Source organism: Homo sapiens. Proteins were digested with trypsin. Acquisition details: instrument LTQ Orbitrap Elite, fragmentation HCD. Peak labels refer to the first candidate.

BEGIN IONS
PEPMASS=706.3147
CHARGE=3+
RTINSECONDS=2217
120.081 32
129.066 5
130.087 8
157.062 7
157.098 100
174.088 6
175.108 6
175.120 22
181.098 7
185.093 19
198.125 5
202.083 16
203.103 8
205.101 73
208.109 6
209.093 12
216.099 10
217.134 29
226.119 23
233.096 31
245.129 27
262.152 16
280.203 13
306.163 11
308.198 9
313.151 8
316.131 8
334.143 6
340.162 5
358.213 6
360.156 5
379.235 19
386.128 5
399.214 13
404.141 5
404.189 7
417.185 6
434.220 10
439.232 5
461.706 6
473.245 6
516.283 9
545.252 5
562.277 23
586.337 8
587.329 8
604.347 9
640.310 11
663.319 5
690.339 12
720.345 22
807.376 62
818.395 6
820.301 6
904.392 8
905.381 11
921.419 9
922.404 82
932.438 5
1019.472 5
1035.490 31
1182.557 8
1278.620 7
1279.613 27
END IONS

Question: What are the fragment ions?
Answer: y1 +R (175.120); y2 +S (262.152); y3 +H (399.214); y4 +Y (562.277); y5 +T (663.319); y6 +G (720.345); y7 +S (807.376); y7^2 (404.189); y8 +N[Deamidated] (922.404); y8^2 (461.706); y9 +L (1035.490); y10 +F (1182.557); y11 +P (1279.613); y11^2 (640.310); b2 +TM (233.096); b3 +T (334.143); y4-17 (545.252); y8-18 (904.392); y8-17 (905.381); b3-18 (316.131); b4-18 (417.185); a2 (205.101); internal-NS-28 (174.088); internal-TT-28 (175.108); internal-TT-18 (185.093); internal-NS (202.083); internal-TT (203.103); internal-TN (216.099); internal-PF-28 (217.134); internal-PF (245.129); internal-PFL (358.213); internal-DPF (360.156); internal-NSSD (404.141); internal-DPFL (473.245); imm F (120.081)

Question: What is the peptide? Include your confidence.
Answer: TMTTNSSDPFLN[Deamidated]SGTYHSR (prob. 99%)

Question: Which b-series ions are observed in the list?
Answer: b2 and b3.

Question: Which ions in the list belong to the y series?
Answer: y1, y2, y3, y4, y5, y6, y7, y8, y9, y10 and y11.

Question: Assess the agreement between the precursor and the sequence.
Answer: Since the calculated m/z is 706.3129, the error works out to +2.6 ppm.

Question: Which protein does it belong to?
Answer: Transcriptional coactivator YAP1 (YAP1, P46937), residues 376 to 394.